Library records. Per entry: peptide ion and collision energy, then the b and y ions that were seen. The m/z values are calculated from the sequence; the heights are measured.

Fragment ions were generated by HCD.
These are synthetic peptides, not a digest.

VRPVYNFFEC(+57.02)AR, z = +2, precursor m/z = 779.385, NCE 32
mass=175.1190;height=282 "y1"
mass=246.1561;height=56 "y2"
mass=256.1768;height=663 "b2"
mass=365.2057;height=12 "b6^2+"
mass=406.1867;height=253 "y3"
mass=438.7400;height=33 "b7^2+"
mass=452.2980;height=46 "b4"
mass=512.2742;height=9 "b8^2+"
mass=535.2293;height=47 "y4"
mass=576.7955;height=17 "b9^2+"
mass=615.3613;height=47 "b5"
mass=651.8004;height=189 "y10^2+"
mass=682.2977;height=78 "y5"
mass=729.4042;height=108 "b6"
mass=729.8510;height=85 "y11^2+"
mass=829.3661;height=122 "y6"
mass=876.4727;height=126 "b7"
mass=943.4091;height=112 "y7"
mass=1023.5411;height=66 "b8"
mass=1106.4724;height=281 "y8"
mass=1152.5836;height=203 "b9"
mass=1205.5408;height=58 "y9"
mass=1302.5936;height=999 "y10"
mass=1312.6143;height=30 "b10"
mass=1383.6514;height=53 "b11"

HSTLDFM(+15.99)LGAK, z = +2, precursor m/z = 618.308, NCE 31
mass=147.1128;height=260 "y1"
mass=218.1499;height=165 "y2"
mass=225.0982;height=999 "b2"
mass=275.1714;height=344 "y3"
mass=326.1459;height=63 "b3"
mass=351.1663;height=13 "b6^2+"
mass=388.2554;height=256 "y4"
mass=424.6840;height=168 "b7^2+"
mass=439.2299;height=54 "b4"
mass=455.7388;height=7 "y8^2+"
mass=481.2260;height=15 "b8^2+"
mass=509.7368;height=31 "b9^2+"
mass=535.2908;height=69 "y5"
mass=545.2553;height=5 "b10^2+"
mass=549.7786;height=6 "y10^2+"
mass=554.2569;height=198 "b5"
mass=682.3593;height=198 "y6"
mass=701.3253;height=162 "b6"
mass=797.3862;height=131 "y7"
mass=848.3607;height=132 "b7"
mass=910.4703;height=127 "y8"
mass=961.4448;height=26 "b8"
mass=1011.5179;height=330 "y9"
mass=1018.4662;height=39 "b9"
mass=1089.5034;height=43 "b10"
mass=1098.5499;height=378 "y10"

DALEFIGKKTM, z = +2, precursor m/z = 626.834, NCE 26
mass=150.0583;height=204 "y1"
mass=187.0713;height=639 "b2"
mass=251.1060;height=890 "y2"
mass=300.1554;height=945 "b3"
mass=379.2010;height=410 "y3"
mass=412.7386;height=119 "y7^2+"
mass=429.1980;height=821 "b4"
mass=477.2599;height=411 "y8^2+"
mass=501.7846;height=44 "b9^2+"
mass=507.2959;height=123 "y4"
mass=533.8019;height=999 "y9^2+"
mass=552.3084;height=966 "b10^2+"
mass=564.3174;height=999 "y5"
mass=569.3204;height=592 "y10^2+"
mass=576.2664;height=587 "b5"
mass=677.4014;height=588 "y6"
mass=689.3505;height=199 "b6"
mass=746.3719;height=55 "b7"
mass=824.4698;height=716 "y7"
mass=874.4669;height=34 "b8"
mass=953.5125;height=422 "y8"
mass=1002.5618;height=348 "b9"
mass=1066.5966;height=68 "y9"
mass=1103.6095;height=29 "b10"

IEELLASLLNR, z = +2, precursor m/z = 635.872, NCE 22
mass=175.1190;height=40 "y1"
mass=243.1339;height=558 "b2"
mass=289.1619;height=201 "y2"
mass=372.1765;height=463 "b3"
mass=393.7452;height=9 "y7^2+"
mass=402.2459;height=243 "y3"
mass=450.2873;height=7 "y8^2+"
mass=485.2606;height=499 "b4"
mass=514.8086;height=71 "y9^2+"
mass=515.3300;height=192 "y4"
mass=579.3299;height=35 "y10^2+"
mass=598.3447;height=339 "b5"
mass=602.3621;height=604 "y5"
mass=669.3818;height=206 "b6"
mass=673.3992;height=999 "y6"
mass=756.4138;height=51 "b7"
mass=786.4832;height=479 "y7"
mass=869.4979;height=45 "b8"
mass=899.5673;height=163 "y8"
mass=982.5819;height=38 "b9"
mass=1028.6099;height=293 "y9"
mass=1096.6249;height=8 "b10"
mass=1157.6525;height=32 "y10"

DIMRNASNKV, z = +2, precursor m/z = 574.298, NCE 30
mass=118.0863;height=49 "y1"
mass=229.1183;height=254 "b2"
mass=246.1812;height=337 "y2"
mass=360.2242;height=74 "y3"
mass=447.2562;height=53 "y4"
mass=460.2426;height=80 "y8^2+"
mass=515.7585;height=104 "b9^2+"
mass=516.2599;height=210 "b4"
mass=516.7845;height=204 "y9^2+"
mass=630.3028;height=71 "b5"
mass=632.3362;height=27 "y6"
mass=701.3399;height=363 "b6"
mass=788.3719;height=466 "b7"
mass=902.4149;height=999 "b8"
mass=919.4778;height=147 "y8"
mass=1030.5099;height=61 "b9"

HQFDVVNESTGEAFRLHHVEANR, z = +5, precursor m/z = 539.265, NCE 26
mass=175.1190;height=18 "y1"
mass=266.1248;height=95 "b2"
mass=314.1479;height=26 "b5^2+"
mass=360.1990;height=16 "y3"
mass=363.1881;height=125 "y6^2+"
mass=363.6821;height=65 "b6^2+"
mass=413.1932;height=27 "b3"
mass=420.7036;height=12 "b7^2+"
mass=431.7176;height=15 "y7^2+"
mass=450.5777;height=11 "y11^3+"
mass=485.2249;height=33 "b8^2+"
mass=489.2416;height=61 "y4"
mass=493.5919;height=15 "y12^3+"
mass=512.5991;height=121 "y13^3+"
mass=528.2201;height=343 "b4"
mass=546.2816;height=298 "y14^3+"
mass=566.3101;height=21 "y9^2+"
mass=575.2923;height=449 "y15^3+"
mass=588.3100;height=88 "y5"
mass=618.3065;height=284 "y16^3+"
mass=627.2885;height=999 "b5"
mass=639.8444;height=29 "y10^2+"
mass=656.3208;height=570 "y17^3+"
mass=656.6501;height=658 "b17^3+"
mass=675.3629;height=84 "y11^2+"
mass=689.3436;height=39 "y18^3+"
mass=702.3364;height=13 "b18^3+"
mass=725.3689;height=44 "y6"
mass=726.3569;height=220 "b6"
mass=739.8842;height=42 "y12^2+"
mass=768.3950;height=207 "y13^2+"
mass=818.9188;height=106 "y14^2+"
mass=840.3999;height=63 "b7"
mass=862.4278;height=226 "y7"
mass=862.4348;height=226 "y15^2+"

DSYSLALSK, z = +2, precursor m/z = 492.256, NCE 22
mass=147.1128;height=32 "y1"
mass=203.0663;height=415 "b2"
mass=234.1448;height=148 "y2"
mass=347.2289;height=86 "y3"
mass=366.1296;height=64 "b3"
mass=391.2263;height=372 "y7^2+"
mass=418.2660;height=216 "y4"
mass=434.7424;height=51 "y8^2+"
mass=453.1616;height=67 "b4"
mass=531.3501;height=236 "y5"
mass=566.2457;height=14 "b5"
mass=618.3821;height=999 "y6"
mass=637.2828;height=32 "b6"
mass=750.3668;height=14 "b7"
mass=781.4454;height=850 "y7"
mass=837.3989;height=14 "b8"
mass=868.4775;height=20 "y8"

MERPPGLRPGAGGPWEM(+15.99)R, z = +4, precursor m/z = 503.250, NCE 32
mass=175.1190;height=28 "y1"
mass=209.0994;height=3 "b3^2+"
mass=257.6258;height=2 "b4^2+"
mass=261.0904;height=8 "b2"
mass=319.1418;height=3 "y4^2+"
mass=322.1544;height=68 "y2"
mass=367.6682;height=113 "y5^2+"
mass=388.2098;height=17 "b11^3+"
mass=391.2049;height=7 "b7^2+"
mass=396.1789;height=11 "y6^2+"
mass=407.2170;height=21 "b12^3+"
mass=417.1915;height=41 "b3"
mass=426.2242;height=14 "b13^3+"
mass=451.1969;height=148 "y3"
mass=469.2555;height=15 "b8^2+"
mass=514.2442;height=6 "b4"
mass=520.6015;height=7 "b15^3+"
mass=531.9366;height=10 "y15^3+"
mass=546.2925;height=9 "b10^2+"
mass=581.8111;height=24 "b11^2+"
mass=583.9704;height=69 "y16^3+"
mass=610.3218;height=115 "b12^2+"
mass=626.9846;height=296 "y17^3+"
mass=637.2762;height=173 "y4"
mass=638.8326;height=999 "b13^2+"
mass=671.8379;height=4 "y12^2+"
mass=687.3589;height=17 "b14^2+"
mass=700.3486;height=17 "y13^2+"
mass=734.3290;height=17 "y5"
mass=748.8750;height=12 "y14^2+"
mass=780.3986;height=38 "b15^2+"
mass=781.4025;height=13 "b7"
mass=791.3505;height=3 "y6"
mass=797.4014;height=30 "y15^2+"
mass=844.9199;height=3 "b16^2+"
mass=1073.4833;height=4 "y10"

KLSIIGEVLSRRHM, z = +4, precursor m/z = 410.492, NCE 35
mass=150.0583;height=20 "y1"
mass=242.1863;height=45 "b2"
mass=287.1172;height=36 "y2"
mass=300.1634;height=5 "y4^2+"
mass=306.7076;height=3 "b6^2+"
mass=329.2183;height=41 "b3"
mass=343.6794;height=18 "y5^2+"
mass=371.2289;height=9 "b7^2+"
mass=399.8889;height=2 "y10^3+"
mass=400.2214;height=89 "y6^2+"
mass=442.3024;height=304 "b4"
mass=443.2184;height=8 "y3"
mass=449.7556;height=202 "y7^2+"
mass=514.2769;height=89 "y8^2+"
mass=542.7877;height=999 "y9^2+"
mass=555.3865;height=7 "b5"
mass=599.3297;height=86 "y10^2+"
mass=612.4079;height=9 "b6"
mass=655.8717;height=2 "y11^2+"
mass=741.4505;height=6 "b7"